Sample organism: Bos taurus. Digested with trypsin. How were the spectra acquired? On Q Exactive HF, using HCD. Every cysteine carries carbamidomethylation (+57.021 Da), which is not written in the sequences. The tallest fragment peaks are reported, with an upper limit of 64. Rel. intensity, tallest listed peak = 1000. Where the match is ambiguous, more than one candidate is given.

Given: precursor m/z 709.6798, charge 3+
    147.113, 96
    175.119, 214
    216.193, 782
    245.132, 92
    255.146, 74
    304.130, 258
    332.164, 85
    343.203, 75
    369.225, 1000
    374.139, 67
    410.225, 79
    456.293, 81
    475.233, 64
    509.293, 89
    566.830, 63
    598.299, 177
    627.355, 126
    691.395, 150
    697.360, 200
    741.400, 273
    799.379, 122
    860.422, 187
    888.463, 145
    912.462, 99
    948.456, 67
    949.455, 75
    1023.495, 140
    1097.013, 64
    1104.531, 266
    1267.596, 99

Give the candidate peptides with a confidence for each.
RSVLGNNFSEYYVNDPPR
How sure: firm, 99%
Other candidates: none in contention

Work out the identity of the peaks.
{"175.12": "y1", "255.15": "y2-17", "343.20": "b3", "369.23": "y3", "456.29": "b4", "598.30": "y5", "627.36": "b6", "697.36": "y6", "741.40": "b7", "860.42": "y7", "888.46": "b8", "1023.50": "y8", "1104.53": "b10", "1267.60": "b11"}